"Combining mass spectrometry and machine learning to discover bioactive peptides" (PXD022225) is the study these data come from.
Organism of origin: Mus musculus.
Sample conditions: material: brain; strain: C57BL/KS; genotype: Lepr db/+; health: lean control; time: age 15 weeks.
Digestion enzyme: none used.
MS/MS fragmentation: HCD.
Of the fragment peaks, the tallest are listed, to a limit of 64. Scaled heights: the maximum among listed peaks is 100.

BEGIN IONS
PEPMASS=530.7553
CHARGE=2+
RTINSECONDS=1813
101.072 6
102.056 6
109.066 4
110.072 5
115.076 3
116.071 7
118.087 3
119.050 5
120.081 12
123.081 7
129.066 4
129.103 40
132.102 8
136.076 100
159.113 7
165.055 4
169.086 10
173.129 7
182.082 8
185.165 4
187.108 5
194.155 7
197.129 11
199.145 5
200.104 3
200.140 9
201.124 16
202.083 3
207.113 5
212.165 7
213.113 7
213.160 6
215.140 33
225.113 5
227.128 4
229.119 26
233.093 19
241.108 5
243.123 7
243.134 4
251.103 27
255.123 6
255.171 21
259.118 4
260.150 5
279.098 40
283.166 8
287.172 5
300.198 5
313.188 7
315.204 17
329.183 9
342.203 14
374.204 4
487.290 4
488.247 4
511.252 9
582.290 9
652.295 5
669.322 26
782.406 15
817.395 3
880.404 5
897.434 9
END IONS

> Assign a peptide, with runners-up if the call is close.
YDISAKSNY
Match confidence: 0.99
Runners-up: none found

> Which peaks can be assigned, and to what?
136.076: immonium Y, 182.082: y1, 251.103: a2, 279.098: b2, 287.172: internal SAK, 374.204: internal SAKS, 511.252: y4, 582.290: y5, 652.295: y6-17, 669.322: y6, 782.406: y7, 880.404: y8-17, 897.434: y8

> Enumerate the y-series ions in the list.
y1, y4, y5, y6, y7 and y8.

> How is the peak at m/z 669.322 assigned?
The peak at m/z 669.322 belongs to y6, i.e. the last 6 residues (SAKSNY), charge 1+.